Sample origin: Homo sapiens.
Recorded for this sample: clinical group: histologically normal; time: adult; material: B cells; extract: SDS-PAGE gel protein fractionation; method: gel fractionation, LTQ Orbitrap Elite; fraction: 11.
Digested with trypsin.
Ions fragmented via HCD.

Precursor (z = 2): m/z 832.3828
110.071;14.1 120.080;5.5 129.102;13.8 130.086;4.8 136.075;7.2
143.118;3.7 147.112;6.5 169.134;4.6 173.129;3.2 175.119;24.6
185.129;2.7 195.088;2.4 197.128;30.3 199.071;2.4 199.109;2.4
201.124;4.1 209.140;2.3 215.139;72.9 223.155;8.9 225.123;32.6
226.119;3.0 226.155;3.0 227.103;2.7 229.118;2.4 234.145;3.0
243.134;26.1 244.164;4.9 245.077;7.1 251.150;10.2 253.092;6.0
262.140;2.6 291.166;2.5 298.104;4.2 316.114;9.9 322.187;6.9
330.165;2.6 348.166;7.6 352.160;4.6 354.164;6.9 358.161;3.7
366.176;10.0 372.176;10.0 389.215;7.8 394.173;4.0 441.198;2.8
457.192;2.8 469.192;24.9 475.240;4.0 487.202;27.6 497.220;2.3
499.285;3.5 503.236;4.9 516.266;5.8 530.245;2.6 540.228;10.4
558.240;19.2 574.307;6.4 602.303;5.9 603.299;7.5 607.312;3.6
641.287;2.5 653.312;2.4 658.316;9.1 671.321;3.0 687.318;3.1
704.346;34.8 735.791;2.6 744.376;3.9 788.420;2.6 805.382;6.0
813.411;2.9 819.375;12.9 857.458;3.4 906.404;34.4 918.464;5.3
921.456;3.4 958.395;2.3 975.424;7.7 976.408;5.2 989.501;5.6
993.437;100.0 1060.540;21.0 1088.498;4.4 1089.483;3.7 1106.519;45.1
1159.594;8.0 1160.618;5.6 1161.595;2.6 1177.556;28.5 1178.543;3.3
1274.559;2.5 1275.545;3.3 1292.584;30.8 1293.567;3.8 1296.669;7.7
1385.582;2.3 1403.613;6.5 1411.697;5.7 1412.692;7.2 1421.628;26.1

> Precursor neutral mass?
The neutral mass is 1662.751 Da, from (m/z − 1.00728) × 2.

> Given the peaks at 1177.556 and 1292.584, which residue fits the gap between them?
A difference of 115.028 is observed; it matches aspartate (D), residue mass 115.027.

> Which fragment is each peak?
y1 +R: 175.119
y2 +F: 322.187
y4 +GH: 516.266
y5 +S: 603.299
y6 +T: 704.346
y7 +D: 819.375
y8 +S: 906.404
y9 +S: 993.437
y9^2: 497.220
y10 +L: 1106.519
y11 +A: 1177.556
y12 +D: 1292.584
y13 +E: 1421.628
b2 +[Acetyl]-SL: 243.134
b3 +E: 372.176
b4 +D: 487.202
b5 +A: 558.240
b6 +L: 671.321
y6-NH3: 687.318
y9-H2O: 975.424
y9-NH3: 976.408
y13-H2O: 1403.613
b2-H2O: 225.123
b3-H2O: 354.164
b4-H2O: 469.192
b5-H2O: 540.228
b6-H2O: 653.312
a2: 215.139
a5: 530.245
int LS-CO: 173.129
int AL: 185.129
int GH: 195.088
int LS: 201.124
int ED: 245.077
int EDA-H2O: 298.104
int EDA: 316.114
int LED: 358.161
immonium H: 110.071
immonium F: 120.080

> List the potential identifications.
[Acetyl]-SLEDALSSDTSGHFR
Reliability: near certain, 99%

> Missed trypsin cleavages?
None were missed.

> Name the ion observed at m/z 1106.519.
The peak at m/z 1106.519 belongs to y10, i.e. the last 10 residues (LSSDTSGHFR), charge 1+.